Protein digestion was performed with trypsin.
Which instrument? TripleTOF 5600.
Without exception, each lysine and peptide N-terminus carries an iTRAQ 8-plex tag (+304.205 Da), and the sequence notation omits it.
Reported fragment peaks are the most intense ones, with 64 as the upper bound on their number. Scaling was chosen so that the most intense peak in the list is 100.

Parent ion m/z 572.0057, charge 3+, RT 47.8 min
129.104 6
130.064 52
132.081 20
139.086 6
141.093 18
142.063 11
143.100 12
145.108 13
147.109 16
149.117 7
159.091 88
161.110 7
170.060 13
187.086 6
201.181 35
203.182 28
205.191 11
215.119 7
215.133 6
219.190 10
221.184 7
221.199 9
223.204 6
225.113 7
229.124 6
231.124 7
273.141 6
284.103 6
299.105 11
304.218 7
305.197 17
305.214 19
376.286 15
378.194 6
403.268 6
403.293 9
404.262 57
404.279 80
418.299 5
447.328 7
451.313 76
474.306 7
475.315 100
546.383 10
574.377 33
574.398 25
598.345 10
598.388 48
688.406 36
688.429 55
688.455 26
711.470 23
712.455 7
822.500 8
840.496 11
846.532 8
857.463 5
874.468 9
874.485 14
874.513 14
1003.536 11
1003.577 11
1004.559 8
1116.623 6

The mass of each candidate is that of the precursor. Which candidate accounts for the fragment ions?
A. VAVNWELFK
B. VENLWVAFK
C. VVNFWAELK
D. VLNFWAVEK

(A)

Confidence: 99%
Ion assignments: 451.313 is y1 | 598.388 is y2 | 711.470 is y3 | 840.496 is y4 | 404.279 is b1 | 475.315 is b2 | 574.377 is b3 | 688.429 is b4 | 874.513 is b5 | 1003.536 is b6 | 1116.623 is b7 | 822.500 is y4-H2O | 857.463 is b5-NH3 | 376.286 is a1 | 447.328 is a2 | 546.383 is a3 | 159.091 is Imm-W | 305.214 is cleaved tag